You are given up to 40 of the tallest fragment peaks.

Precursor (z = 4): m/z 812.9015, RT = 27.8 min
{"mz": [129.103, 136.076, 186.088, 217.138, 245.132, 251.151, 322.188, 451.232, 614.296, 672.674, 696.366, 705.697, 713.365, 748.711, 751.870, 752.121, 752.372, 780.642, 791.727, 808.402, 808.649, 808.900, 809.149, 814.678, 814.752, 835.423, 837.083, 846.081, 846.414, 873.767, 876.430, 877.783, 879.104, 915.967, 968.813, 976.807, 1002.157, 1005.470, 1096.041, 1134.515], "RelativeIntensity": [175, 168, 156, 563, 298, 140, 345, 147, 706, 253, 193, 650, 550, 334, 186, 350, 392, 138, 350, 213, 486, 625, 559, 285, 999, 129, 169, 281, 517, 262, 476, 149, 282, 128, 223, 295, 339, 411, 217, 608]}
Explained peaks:
m/z 322.188: y2 +FR
m/z 451.232: y3 +E
m/z 614.296: y4 +Y
m/z 713.365: y5 +V
m/z 876.430: y6 +Y
m/z 1005.470: y7 +E
m/z 1134.515: y8 +E
m/z 1002.157: y24+++
m/z 751.870: y24++++
m/z 245.132: b2 +MI
m/z 915.967: b15++
m/z 672.674: b17+++ +NA
m/z 705.697: b18+++ +V
m/z 748.711: b19+++ +E
m/z 791.727: b20+++ +E
m/z 846.081: b21+++ +Y
m/z 879.104: b22+++ +V
m/z 217.138: a2
m/z 808.402: p-H2O++++
m/z 808.649: p-NH3++++
m/z 186.088: int. NA
m/z 136.076: imm. Y
m/z 752.121: y24++++ isotope
m/z 752.372: y24++++ 2nd isotope
m/z 808.900: p-NH3++++ isotope
m/z 809.149: p-NH3++++ 2nd isotope
m/z 846.414: b21+++ isotope
Top hit: MIMQDKLEKERNDAKNAVEEYVYEFR - strong, 90%
Modifications: none
Precursor error: +3.9 ppm
Intensity explained: 75%
Backbone bonds with an ion: 10 of 25
Organism: Homo sapiens
Precursor neutral mass: 3247.577 Da

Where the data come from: The sample derives from Homo sapiens. Sample conditions: clinical group: histologically normal; time: fetal; material: ovary; extract: basic reversed-phase peptide fractionation; method: basic reversed-phase fractionation, LTQ Orbitrap Velos; fraction: 25. Digestion: trypsin. The data were collected using HCD fragmentation.